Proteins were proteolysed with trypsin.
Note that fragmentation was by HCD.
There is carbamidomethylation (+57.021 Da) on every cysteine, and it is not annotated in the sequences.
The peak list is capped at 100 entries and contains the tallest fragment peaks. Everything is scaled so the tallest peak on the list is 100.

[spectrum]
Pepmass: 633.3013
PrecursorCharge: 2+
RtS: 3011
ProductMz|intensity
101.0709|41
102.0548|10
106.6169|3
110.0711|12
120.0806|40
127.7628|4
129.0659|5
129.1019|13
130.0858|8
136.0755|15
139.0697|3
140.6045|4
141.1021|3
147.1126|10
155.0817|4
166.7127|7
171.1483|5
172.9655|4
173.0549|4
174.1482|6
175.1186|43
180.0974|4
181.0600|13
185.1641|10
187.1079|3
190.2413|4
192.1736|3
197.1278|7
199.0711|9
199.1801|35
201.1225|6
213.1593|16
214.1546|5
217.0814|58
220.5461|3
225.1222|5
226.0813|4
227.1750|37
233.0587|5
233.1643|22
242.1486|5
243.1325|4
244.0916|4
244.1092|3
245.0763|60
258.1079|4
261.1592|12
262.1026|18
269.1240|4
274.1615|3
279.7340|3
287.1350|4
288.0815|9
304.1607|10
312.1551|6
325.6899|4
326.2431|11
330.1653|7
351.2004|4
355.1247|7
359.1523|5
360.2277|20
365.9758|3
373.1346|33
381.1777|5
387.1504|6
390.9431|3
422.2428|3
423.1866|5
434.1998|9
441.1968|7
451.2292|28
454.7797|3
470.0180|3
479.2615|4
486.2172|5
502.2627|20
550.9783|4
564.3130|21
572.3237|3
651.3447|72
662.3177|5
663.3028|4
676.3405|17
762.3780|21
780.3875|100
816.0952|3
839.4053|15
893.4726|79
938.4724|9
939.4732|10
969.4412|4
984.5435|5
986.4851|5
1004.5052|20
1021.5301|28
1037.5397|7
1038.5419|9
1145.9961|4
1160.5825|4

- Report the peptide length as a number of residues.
  Residue count: 10.

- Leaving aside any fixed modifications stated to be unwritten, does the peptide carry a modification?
  Yes. The peptide carries the following: deamidation on Q9.

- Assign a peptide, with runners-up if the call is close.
  DEQLESLFQ[+0.9840]R - firm, 99%

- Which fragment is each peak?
  780.3875	y6
893.4726	y7
651.3447	y5
245.0763	b2
217.0814	a2
175.1186	y1
101.0709	immonium Q
120.0806	immonium F
373.1346	b3
1021.5301	y8
451.2292	y3
233.1643	internal LF-CO
564.3130	y4
762.3780	y6-H2O
1004.5052	y8-NH3
502.2627	y8-H2O++
261.1592	internal LF
304.1607	y2
102.0548	immonium E
434.1998	y3-NH3
355.1247	b3-H2O
330.1653	internal LES
312.1551	internal LES-H2O
201.1225	internal SL
214.1546	internal QL-CO
225.1222	internal LE-H2O
486.2172	b4
242.1486	internal QL
243.1325	internal LE
258.1079	internal EQ
287.1350	y2-NH3

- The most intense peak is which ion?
  Ion y6 is the peak at m/z 780.3875: the last 6 residues (ESLFQR), charge 1+.

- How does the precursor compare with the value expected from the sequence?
  By calculation the m/z is 633.3040, which means an error of -4.3 ppm.

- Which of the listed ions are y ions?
  y1, y2, y3, y4, y5, y6, y7 and y8.